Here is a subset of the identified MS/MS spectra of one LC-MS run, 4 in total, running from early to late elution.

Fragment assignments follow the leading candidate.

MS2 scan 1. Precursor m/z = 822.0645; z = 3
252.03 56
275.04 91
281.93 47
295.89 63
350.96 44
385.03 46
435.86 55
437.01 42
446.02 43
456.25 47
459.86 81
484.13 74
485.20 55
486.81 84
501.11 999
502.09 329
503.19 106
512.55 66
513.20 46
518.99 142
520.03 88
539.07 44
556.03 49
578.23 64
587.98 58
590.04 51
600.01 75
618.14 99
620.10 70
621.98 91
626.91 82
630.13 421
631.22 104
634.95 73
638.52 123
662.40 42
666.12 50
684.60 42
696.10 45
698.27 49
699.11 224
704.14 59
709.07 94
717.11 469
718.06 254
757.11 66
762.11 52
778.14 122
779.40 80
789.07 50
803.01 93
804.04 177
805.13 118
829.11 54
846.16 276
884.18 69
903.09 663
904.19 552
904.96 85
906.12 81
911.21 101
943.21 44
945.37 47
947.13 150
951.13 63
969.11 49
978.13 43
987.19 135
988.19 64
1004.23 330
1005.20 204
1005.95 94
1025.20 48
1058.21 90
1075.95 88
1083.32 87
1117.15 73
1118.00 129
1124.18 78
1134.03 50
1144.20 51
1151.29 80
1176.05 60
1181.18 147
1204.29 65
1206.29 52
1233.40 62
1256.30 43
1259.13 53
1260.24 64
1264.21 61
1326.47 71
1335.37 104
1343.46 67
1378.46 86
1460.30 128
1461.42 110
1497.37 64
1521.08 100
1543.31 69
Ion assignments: b4 385.03 | y4-NH3 484.13 | y4 501.11 | y4 isotope 502.09 | b6-NH3 539.07 | b6 556.03 | y5 630.13 | y5 isotope 631.22 | b7-NH3 or y6-H2O 699.11 | y6 717.11 | y6 isotope 718.06 | y7 846.16 | y8 903.09 | b9 943.21 | y9-NH3 987.19 | y9-NH3 isotope 988.19 | y9 1004.23 | y9 isotope 1005.20 | b10 1058.21 | y11 1204.29
Best candidate: IISANGC[+57.0215]KVDNSSLTGESEPQTR via the M+1 peak (high)
Mods: carbamidomethylation on C7
Chemical formula: C99H167N31O40S
Monoisotopic mass: 2462.1707 Da
Bond coverage: 11 of 22
Stretches of unproven order: I1-A4, N5-G6, C7-V9, N11-S12, S13-L14, P20-R23

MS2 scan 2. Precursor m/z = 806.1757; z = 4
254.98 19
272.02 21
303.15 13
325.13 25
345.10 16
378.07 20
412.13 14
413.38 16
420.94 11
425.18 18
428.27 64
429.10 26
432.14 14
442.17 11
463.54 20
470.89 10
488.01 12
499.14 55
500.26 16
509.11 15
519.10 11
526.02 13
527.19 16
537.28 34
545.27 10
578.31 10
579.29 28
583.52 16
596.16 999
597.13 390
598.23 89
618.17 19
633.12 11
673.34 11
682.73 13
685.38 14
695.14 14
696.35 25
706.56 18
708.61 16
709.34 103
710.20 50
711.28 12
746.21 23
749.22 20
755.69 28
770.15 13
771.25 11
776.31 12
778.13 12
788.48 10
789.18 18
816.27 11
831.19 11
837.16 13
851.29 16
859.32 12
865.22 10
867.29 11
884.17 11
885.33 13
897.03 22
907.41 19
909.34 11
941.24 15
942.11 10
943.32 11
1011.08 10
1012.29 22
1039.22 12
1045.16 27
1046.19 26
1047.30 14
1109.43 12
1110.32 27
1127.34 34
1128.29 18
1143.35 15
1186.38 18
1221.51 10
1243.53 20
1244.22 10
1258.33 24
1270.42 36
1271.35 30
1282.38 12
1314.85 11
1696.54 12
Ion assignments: y2 272.02 | y4 428.27 | y4 isotope 429.10 | y5 499.14 | y5 isotope 500.26 | y6 596.16 | y6 isotope 597.13 | y7 709.34 | y7 isotope 710.20 | b7 746.21 | b10-NH3 1012.29 | b12 1270.42 | b12 isotope 1271.35
Best candidate: ANVKGYLGPEQLPDC[+57.0215]LKGC[+57.0215]DVVVIPAGVPR (high)
Mods: carbamidomethylation on C15 and carbamidomethylation on C19
Chemical formula: C142H233N39O42S2
Monoisotopic mass: 3220.6737 Da
Error: +0.0 ppm
Bond coverage: 7 of 29
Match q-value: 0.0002
Stretches of unproven order: A1-L7, G8-L12, P13-V23, G27-V28, P29-R30

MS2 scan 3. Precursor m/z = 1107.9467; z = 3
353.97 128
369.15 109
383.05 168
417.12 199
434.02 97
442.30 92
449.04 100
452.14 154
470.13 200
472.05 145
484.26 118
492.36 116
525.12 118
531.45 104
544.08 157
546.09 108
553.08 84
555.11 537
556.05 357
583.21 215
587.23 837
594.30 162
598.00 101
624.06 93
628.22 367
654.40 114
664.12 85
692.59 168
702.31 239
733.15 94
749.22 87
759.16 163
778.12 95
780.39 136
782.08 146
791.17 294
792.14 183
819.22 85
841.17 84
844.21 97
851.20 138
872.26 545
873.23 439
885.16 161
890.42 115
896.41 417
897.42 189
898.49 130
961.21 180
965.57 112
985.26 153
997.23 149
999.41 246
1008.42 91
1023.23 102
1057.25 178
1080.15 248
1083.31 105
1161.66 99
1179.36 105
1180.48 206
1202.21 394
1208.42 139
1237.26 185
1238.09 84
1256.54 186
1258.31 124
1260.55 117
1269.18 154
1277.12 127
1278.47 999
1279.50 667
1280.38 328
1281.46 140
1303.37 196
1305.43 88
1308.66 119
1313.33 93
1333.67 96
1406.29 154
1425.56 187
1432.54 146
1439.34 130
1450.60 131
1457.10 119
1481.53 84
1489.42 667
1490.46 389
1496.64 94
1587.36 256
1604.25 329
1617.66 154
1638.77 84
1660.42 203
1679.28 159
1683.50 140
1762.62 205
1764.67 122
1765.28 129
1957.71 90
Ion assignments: b4 383.05 | y3 417.12 | b6 553.08 | y5 587.23 | y6 702.31 | b8 or b16++ 780.39 | y8 872.26 | b24++ or b12-H2O 1161.66 | b12 1179.36 | y11 1202.21 | b13-H2O 1260.55 | b13 1278.47 | b13 isotope 1279.50 | y12 1303.37 | y13 1432.54 | y14 1489.42 | y14 isotope 1490.46 | y17 1762.62
Best candidate: GILVGIKVDKGVVPLAGTDGETTTQGLDGLLER (very high)
Mods: none
Chemical formula: C145H249N39O49
Monoisotopic mass: 3320.8191 Da
Error: -0.3 ppm
Bond coverage: 13 of 32
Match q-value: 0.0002
Stretches of unproven order: G1-V4, G5-I6, K7-V12, P14-A16, G17-D19, T23-Q25, G26-L27, G29-L30, L31-R33

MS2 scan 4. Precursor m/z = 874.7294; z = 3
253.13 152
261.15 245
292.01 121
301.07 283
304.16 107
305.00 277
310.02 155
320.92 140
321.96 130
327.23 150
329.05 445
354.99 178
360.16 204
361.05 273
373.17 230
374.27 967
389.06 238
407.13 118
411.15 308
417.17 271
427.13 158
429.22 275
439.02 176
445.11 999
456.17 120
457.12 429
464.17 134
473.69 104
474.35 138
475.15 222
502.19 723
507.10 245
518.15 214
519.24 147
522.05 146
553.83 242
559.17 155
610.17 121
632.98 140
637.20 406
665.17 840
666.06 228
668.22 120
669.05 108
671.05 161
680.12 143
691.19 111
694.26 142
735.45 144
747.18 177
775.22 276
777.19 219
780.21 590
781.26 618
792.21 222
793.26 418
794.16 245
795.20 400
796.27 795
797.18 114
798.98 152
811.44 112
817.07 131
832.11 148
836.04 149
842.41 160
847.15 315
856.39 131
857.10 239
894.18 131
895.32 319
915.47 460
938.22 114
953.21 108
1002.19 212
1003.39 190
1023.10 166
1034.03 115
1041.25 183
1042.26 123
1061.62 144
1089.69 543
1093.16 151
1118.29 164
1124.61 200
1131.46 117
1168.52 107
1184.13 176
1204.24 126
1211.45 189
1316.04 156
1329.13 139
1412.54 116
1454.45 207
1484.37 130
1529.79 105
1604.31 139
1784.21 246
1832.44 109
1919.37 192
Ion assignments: y2 304.16 | b3 374.27 | a4 417.17 | b4-H2O 427.13 | b4 445.11 | y3 464.17 | b5 502.19 | a6 637.20 | b6 665.17 | b6 isotope 666.06 | y6-NH3 775.22 | b7 780.21 | y6 792.21 | b8 895.32 | b15++ 915.47 | y17++ 1089.69
Best candidate: LLFAGYDDFNC[+57.0215]NVWDSLKC[+57.0215]ER (very high)
Mods: carbamidomethylation on C11 and carbamidomethylation on C19
Chemical formula: C116H168N30O36S2
Monoisotopic mass: 2621.1679 Da
Error: -0.6 ppm
Bond coverage: 9 of 20
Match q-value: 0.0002
Stretches of unproven order: L1-F3, F9-D15, S16-K18, E20-R21

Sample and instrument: The sample was sourced from Mus musculus. The digest was prepared with trypsin. Data acquired on LTQ Orbitrap Velos. Low-resolution MS/MS; allow 0.5 m/z on fragment masses.